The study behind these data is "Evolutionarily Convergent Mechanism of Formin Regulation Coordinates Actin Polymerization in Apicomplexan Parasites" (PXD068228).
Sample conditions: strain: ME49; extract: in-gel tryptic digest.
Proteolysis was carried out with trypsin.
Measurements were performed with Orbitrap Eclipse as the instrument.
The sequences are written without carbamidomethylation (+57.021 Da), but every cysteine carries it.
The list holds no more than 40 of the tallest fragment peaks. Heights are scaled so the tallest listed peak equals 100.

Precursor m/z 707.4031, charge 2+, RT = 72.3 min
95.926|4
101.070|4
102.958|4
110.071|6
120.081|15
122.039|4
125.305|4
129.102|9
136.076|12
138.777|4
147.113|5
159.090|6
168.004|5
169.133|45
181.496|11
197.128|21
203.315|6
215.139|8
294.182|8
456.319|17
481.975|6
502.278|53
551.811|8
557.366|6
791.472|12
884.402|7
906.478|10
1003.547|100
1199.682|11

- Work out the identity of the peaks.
  1003.55 [y9] | 502.28 [y9^2+] | 197.13 [b2-H2O] | 456.32 [y4] | 791.47 [y7] | 136.08 [immonium Y] | 129.10 [y1-H2O] | 294.18 [b3-H2O] | 215.14 [b2] | 551.81 [y10^2+] | 557.37 [y5] | 147.11 [y1]

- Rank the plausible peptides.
  LTPVPDAYTPVLK (99%)